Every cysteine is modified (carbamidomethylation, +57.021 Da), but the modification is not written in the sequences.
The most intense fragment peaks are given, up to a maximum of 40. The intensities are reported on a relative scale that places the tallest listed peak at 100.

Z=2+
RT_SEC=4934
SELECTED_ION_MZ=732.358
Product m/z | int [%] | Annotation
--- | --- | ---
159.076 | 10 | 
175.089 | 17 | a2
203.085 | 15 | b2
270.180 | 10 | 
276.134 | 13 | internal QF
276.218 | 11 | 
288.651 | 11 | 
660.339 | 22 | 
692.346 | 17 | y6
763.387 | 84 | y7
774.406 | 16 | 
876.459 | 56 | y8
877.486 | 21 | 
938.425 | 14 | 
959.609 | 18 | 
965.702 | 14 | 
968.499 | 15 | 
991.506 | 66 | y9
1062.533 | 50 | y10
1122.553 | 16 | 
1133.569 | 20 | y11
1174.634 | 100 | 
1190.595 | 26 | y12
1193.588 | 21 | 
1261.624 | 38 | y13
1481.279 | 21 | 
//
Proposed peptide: AMAGAADIAQFNGAR, confident
Modifications: none
Formula: C61H98N20O20S
Share of listed intensity explained: 56%
Bonds covered: 8 of 14
Neutral mass: 1462.701 Da
Order taken from the database: A1-M2, Q10-R15

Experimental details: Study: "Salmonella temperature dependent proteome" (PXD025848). The specimen is from Salmonella enterica subsp. enterica serovar Typhimurium str. 14028S. Conditions of this sample: strain: 14028s (NCTC 12023); genotype: wild type; material: whole cell lysate; treatment: growth temperature 20 °C; medium: LB medium. Proteins were proteolysed with trypsin. Measurements were performed with Q Exactive as the instrument.